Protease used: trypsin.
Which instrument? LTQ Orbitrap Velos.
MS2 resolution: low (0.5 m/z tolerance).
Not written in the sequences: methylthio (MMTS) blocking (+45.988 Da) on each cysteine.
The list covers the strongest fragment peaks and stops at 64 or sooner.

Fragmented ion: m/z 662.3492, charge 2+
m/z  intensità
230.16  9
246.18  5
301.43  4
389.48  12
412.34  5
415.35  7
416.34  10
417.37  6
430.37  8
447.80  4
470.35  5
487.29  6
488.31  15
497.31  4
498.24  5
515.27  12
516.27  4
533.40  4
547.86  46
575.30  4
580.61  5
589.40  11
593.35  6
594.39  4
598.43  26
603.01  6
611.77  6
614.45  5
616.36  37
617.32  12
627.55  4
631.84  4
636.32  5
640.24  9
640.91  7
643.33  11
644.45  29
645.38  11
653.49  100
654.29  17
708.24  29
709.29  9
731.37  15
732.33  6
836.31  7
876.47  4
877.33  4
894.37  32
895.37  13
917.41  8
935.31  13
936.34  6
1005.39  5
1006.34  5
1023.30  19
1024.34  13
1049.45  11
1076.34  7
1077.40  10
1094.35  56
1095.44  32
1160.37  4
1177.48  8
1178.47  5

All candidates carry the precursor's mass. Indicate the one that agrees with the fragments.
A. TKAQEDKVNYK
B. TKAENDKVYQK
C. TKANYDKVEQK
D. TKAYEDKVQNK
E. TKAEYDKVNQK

(E)

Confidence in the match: 0.99
Peak labels: y4 at 488.31, y5 +K at 616.36, y6 +D at 731.37, y7 +Y at 894.37, y7^2 at 447.80, y8 +E at 1023.30, y9 +A at 1094.35, y9^2 at 547.86, y10^2 +K at 611.77, b2 +TK at 230.16, b4 +AE at 430.37, b5 +Y at 593.35, b6 +D at 708.24, b7 +K at 836.31, b8 +V at 935.31, b9 +N at 1049.45, b10 +Q at 1177.48, b10^2 at 589.40, y7-H2O at 876.47, y7-NH3 at 877.33, y8-H2O at 1005.39, y9-H2O at 1076.34, y9-NH3 at 1077.40, b4-H2O at 412.34, b5-H2O at 575.30, b8-H2O at 917.41, b10-NH3 at 1160.37, precursor-H2O^2 at 653.49, y5 iso1 at 617.32, b6 iso1 at 709.29, y6 iso1 at 732.33, y7 iso1 at 895.37, b8 iso1 at 936.34, y8 iso1 at 1024.34, y9 iso1 at 1095.44, b10 iso1 at 1178.47